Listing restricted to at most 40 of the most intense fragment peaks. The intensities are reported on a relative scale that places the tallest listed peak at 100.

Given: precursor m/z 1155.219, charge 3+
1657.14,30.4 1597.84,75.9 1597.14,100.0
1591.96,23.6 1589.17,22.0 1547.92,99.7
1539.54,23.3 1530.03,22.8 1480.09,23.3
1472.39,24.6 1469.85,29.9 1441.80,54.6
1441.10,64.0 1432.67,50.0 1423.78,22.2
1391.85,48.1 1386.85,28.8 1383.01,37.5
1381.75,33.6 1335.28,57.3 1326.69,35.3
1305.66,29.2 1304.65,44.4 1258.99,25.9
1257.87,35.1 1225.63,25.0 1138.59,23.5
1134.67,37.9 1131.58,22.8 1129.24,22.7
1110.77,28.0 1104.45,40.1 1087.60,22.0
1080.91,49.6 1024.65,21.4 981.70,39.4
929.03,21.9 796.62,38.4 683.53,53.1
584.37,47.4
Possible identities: {"GQYGDVH[+57.0215]IEFTPNETGAGFEFENAIVGGVVPR": 0.15, "[+57.0215]-GQYGDVHIEFTPNETGAGFEFENAIVGGVVPR": 0.15}
Observed mass: 3462.635 Da
Peaks accounted for under the best match: 584.37 [y6], 683.53 [y7], 796.62 [y8], 981.70 [y10], 1110.77 [y11], 1257.87 [y12], 1386.85 [y13], 1080.91 [y21²⁺], 1472.39 [y27²⁺], 1530.03 [y28²⁺], 1304.65 [b11], 1104.45 [b20²⁺], 1441.10 [b26²⁺], 1597.14 [b30²⁺], 1258.99 [y12 iso1], 1305.66 [b11 iso1]

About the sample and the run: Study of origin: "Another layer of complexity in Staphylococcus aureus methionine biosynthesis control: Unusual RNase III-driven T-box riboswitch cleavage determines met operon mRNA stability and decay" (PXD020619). The sample analysed here came from Staphylococcus aureus subsp. aureus str. Newman. The sample: strain: Newman; material: cells; medium: chemically defined medium without methionine; treatment: methionine addition after methionine deprivation; dose: 10 mM methionine; time: 240 min after methionine addition; method: Orbitrap Elite, label-free. Proteolytic enzyme: trypsin. Fragmentation method: CID. MS2 resolution: low (0.5 m/z tolerance).